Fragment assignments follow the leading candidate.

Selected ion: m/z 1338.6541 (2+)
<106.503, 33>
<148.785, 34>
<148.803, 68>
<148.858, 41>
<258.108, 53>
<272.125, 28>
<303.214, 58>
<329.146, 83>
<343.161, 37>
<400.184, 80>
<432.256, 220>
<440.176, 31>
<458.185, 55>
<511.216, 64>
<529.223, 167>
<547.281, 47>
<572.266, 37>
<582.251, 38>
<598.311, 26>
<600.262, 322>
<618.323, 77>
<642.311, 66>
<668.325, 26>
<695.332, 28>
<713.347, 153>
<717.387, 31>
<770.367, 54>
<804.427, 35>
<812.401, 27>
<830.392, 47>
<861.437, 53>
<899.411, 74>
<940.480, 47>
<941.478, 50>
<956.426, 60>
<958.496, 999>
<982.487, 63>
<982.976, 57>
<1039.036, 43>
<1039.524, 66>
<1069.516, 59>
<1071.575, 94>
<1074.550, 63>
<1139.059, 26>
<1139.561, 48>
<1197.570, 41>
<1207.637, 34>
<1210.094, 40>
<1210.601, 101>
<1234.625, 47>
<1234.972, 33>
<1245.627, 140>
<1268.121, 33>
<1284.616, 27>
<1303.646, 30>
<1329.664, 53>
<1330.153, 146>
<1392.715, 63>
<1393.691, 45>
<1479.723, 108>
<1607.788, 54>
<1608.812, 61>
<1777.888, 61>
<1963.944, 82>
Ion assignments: 303.214 y(2) +RK, 432.256 y(3) +E, 547.281 y(4) +D, 618.323 y(5) +A, 717.387 y(6) +V, 804.427 y(7) +S, 861.437 y(8) +G, 958.496 y(9) +P, 1071.575 y(10) +I, 1245.627 y(11) +C[Propionamide], 1392.715 y(12) +F, 1479.723 y(13) +S, 1607.788 y(14) +Q, 1777.888 y(16) +GL, 1963.944 y(18) +GE, 982.487 y(18)(2+), 1039.036 y(19)(2+) +I, 1074.550 y(20)(2+) +A, 1139.059 y(21)(2+) +E, 1210.094 y(23)(2+) +AA, 258.108 b(3) +AAD, 329.146 b(4) +A, 400.184 b(5) +A, 529.223 b(6) +E, 600.262 b(7) +A, 713.347 b(8) +I, 770.367 b(9) +G, 899.411 b(10) +E, 956.426 b(11) +G, 1069.516 b(12) +L, 1197.570 b(13) +Q, 1284.616 b(14) +S, 940.480 y(9)-H2O, 941.478 y(9)-NH3, 511.216 b(6)-H2O, 582.251 b(7)-H2O, 695.332 b(8)-H2O, 572.266 a(7), 1329.664 precursor-H2O(2+), 1330.153 precursor-NH3(2+), 272.125 internal-AAE, 343.161 internal-AAEA, 1139.561 y(21)(2+) 13C, 1210.601 y(23)(2+) 13C
Peptide matches: {"AADAAEAIGEGLQSFC[Propionamide]IPGSVADERK": "90%"}
Mods: propionamide on C16
Elemental formula: C113H182N32O41S
Calculated monoisotopic mass: 2675.2861 Da
Explained intensity: 83%
From protein: GGGtGRT protein (Amuc_1903, B2UNK1)
Position in protein: 74-99
Measured neutral mass: 2675.294 Da
Stretches of unproven order: A1-D3, R25-K26

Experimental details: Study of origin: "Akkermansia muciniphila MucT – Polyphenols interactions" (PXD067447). Sample: Akkermansia muciniphila ATCC BAA-835. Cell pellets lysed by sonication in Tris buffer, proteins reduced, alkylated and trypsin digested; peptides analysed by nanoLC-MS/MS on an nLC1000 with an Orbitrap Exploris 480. Conditions of this sample: strain: MucT (ATCC BAA-835); material: cells; medium: basal medium; treatment: vehicle control; time: 12 h. Digested with trypsin. Recorded with HCD fragmentation (instrument: Orbitrap Exploris 480).